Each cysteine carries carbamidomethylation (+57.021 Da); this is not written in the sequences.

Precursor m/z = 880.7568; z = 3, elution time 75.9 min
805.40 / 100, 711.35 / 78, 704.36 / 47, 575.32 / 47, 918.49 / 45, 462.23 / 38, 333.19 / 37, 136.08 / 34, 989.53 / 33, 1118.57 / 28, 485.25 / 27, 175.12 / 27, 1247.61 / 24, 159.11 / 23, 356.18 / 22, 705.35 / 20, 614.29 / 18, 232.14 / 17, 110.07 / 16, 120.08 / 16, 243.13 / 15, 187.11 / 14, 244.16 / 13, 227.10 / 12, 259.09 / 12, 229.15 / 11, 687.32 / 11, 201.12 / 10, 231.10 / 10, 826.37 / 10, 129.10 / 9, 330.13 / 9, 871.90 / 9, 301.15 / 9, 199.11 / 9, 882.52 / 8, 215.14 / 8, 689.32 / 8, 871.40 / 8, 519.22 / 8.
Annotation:
175.12: y1 +R
232.14: y2 +G
333.19: y3 +T
462.23: y4 +E
575.32: y5 +L
704.36: y6 +E
805.40: y7 +T
918.49: y8 +L
989.53: y9 +A
1118.57: y10 +E
1247.61: y11 +E
187.11: b2 +SV
301.15: b3 +N
687.32: b7-H2O
159.11: a2
201.12: int. SL
215.14: int. LT
231.10: int. TE
243.13: int. LE
259.09: int. EE
330.13: int. EEA
Peptide matches: {"SVNSM[+15.9949]GLGIM[+15.9949]GGGSLEEALTELETGR": "99%"}
Error: +2.5 ppm
Explained intensity: 63%
Bond coverage: 13 of 25
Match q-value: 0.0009

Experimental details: Digestion protease: trypsin. Measured on Q Exactive HF (HCD).